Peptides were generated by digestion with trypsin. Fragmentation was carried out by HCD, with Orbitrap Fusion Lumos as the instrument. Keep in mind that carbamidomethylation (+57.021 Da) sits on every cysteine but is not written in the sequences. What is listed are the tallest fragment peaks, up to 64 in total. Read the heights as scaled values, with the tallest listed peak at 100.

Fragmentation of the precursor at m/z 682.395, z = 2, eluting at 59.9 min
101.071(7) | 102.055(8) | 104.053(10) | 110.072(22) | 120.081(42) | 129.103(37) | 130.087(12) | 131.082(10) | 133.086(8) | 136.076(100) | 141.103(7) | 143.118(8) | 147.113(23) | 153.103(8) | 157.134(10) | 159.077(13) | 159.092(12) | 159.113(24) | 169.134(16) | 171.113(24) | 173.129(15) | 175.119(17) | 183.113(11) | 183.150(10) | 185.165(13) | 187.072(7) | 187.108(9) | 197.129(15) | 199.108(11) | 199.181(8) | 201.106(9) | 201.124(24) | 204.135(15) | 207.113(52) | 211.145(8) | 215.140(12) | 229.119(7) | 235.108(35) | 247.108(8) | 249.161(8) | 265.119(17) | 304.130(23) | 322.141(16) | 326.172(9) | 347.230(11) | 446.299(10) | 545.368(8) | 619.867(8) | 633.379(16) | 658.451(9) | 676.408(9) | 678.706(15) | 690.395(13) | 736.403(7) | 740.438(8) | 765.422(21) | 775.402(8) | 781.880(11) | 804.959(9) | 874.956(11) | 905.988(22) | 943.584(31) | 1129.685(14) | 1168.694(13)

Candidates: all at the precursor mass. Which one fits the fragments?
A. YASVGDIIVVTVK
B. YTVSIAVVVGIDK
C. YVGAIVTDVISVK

Option A, YASVGDIIVVTVK. Count of matched b and y ions: 9 for A, 2 for B and 3 for C.

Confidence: confident
Annotation:
129.103  y1-H2O
130.087  y1-NH3
136.076  immonium Y
147.113  y1
207.113  a2
235.108  b2
304.130  b3-H2O
322.141  b3
347.230  y3
446.299  y4
545.368  y5
658.451  y6
943.584  y9
1129.685  y11